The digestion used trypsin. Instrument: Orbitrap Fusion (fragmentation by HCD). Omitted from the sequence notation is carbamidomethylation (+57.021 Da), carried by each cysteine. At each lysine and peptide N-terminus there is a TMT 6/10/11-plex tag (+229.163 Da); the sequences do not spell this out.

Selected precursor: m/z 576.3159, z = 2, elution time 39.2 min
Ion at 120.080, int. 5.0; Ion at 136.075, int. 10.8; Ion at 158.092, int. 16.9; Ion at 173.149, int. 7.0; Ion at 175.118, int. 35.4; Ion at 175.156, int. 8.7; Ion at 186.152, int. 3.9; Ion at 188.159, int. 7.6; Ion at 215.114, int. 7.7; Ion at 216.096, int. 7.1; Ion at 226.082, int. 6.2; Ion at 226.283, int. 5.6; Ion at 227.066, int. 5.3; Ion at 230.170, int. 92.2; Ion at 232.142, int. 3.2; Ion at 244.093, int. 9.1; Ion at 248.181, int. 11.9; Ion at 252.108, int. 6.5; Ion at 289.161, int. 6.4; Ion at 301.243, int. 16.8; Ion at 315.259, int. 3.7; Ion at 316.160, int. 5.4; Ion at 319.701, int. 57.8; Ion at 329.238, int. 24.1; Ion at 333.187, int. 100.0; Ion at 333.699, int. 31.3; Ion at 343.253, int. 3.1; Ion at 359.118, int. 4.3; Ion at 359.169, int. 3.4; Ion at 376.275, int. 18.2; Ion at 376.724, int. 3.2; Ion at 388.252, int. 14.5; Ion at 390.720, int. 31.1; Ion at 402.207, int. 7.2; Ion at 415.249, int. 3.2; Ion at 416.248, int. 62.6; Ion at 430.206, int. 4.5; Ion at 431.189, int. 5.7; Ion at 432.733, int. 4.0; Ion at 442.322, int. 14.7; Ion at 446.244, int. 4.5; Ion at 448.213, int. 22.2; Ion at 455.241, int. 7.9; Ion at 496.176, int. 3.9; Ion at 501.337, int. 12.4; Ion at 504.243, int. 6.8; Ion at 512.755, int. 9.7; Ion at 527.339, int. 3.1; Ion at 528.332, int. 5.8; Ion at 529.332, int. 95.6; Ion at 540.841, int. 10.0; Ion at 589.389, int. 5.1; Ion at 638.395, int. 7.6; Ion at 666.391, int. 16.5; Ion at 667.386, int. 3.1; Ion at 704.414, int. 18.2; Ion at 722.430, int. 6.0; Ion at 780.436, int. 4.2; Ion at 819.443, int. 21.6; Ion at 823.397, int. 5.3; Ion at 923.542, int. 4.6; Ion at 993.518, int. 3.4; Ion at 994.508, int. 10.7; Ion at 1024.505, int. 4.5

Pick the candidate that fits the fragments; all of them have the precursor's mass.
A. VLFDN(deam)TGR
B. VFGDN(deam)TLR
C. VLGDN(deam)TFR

A = VLFDN(deam)TGR.

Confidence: 99%
Matched peaks: 120.080 -> F immonium, 158.092 -> y1-17, 175.118 -> y1, 215.114 -> y2-17, 216.096 -> y4-17^2, 230.170 -> whole tag, 232.142 -> y2, 301.243 -> a1, 316.160 -> y3-17, 329.238 -> b1, 333.187 -> y3, 430.206 -> y4-18, 431.189 -> y4-17, 442.322 -> b2, 448.213 -> y4, 589.389 -> b3, 704.414 -> b4, 819.443 -> b5, 823.397 -> y7